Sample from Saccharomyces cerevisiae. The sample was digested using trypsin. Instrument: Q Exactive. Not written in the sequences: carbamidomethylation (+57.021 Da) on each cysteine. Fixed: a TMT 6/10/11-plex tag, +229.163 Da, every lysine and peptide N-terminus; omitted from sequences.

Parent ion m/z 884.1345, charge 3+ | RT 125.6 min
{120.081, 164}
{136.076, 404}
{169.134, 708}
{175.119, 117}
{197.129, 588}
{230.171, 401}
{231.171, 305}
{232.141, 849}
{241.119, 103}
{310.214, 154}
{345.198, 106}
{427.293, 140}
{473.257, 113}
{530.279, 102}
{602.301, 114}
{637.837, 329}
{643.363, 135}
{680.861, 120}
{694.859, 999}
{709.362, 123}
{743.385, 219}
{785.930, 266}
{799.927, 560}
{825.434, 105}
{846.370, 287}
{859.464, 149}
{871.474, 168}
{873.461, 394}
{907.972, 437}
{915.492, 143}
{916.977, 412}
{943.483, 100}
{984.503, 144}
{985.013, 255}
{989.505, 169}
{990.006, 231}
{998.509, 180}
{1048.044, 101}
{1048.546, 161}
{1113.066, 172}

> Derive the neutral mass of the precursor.
2649.382 Da, the result of (m/z minus 1.00728) times 3.

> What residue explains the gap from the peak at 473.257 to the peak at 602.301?
With a residue mass of 129.043, glutamate (E) matches the gap of 129.044.

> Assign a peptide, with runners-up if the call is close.
NEEEDAKNPLFSYVEPVLV 99%

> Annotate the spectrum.
231.171: y2; 427.293: y4; 473.257: b2; 602.301: b3; 846.370: b5; 637.837: b7(2+); 694.859: b8(2+); 743.385: b9(2+); 799.927: b10(2+); 873.461: b11(2+); 916.977: b12(2+); 998.509: b13(2+); 1048.044: b14(2+); 907.972: b12-H2O(2+); 989.505: b13-H2O(2+); 990.006: b13-NH3(2+); 169.134: internal-PV-CO; 197.129: internal-PV; 310.214: internal-PVL; 120.081: immonium F; 136.076: immonium Y; 230.171: intact tag; 1048.546: b14(2+) 13C

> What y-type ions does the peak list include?
y2 and y4.

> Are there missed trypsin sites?
1 (after K7).